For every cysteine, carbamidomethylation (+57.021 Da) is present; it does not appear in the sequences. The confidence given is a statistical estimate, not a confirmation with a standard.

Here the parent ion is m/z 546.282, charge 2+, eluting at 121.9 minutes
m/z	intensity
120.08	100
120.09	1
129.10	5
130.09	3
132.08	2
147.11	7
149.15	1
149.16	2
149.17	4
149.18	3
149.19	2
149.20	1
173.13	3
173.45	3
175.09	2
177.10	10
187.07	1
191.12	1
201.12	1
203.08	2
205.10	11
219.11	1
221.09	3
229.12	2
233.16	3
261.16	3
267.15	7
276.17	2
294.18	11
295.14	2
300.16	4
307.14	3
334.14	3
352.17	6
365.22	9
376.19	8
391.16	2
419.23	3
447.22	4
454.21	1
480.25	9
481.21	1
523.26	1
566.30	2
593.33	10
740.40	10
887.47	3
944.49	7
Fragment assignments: 120.08 is Imm-F; 129.10 is y1-H2O; 130.09 is y1-NH3; 147.11 is y1; 177.10 is a2; 187.07 is int. DA; 191.12 is int. AF-CO; 201.12 is int. LD-CO; 205.10 is b2; 219.11 is int. AF; 229.12 is int. LD; 233.16 is int. FL-CO; 261.16 is int. FL; 267.15 is int. FF-CO; 276.17 is y2-H2O; 294.18 is y2; 295.14 is int. FF; 300.16 is int. LDA; 334.14 is int. DAF; 352.17 is b3; 365.22 is y3; 376.19 is int. FLD; 447.22 is int. FLDA; 480.25 is y4; 523.26 is int. FFLD; 593.33 is y5; 740.40 is y6; 887.47 is y7; 944.49 is y8
Peptide matches:
1. FGFFLDAFK, 0.99
Mods: none; Intensity explained: 85%; Bonds covered: 8 of 8; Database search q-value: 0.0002; Source protein: Aspartate--tRNA ligase (aspS, Q8RGJ4); Taxon: Fusobacterium nucleatum; Neutral mass: 1090.549 Da; Order taken from the database: none

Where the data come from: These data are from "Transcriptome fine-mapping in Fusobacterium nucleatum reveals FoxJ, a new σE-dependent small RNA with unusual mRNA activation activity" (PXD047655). Species: Fusobacterium nucleatum subsp. nucleatum ATCC 23726. Conditions of this sample: strain: ATCC 23726; material: cells; genome: NZ_CP028109.1. The proteins had been digested by trypsin. Tandem mass spectra were obtained on Orbitrap Fusion by means of HCD fragmentation.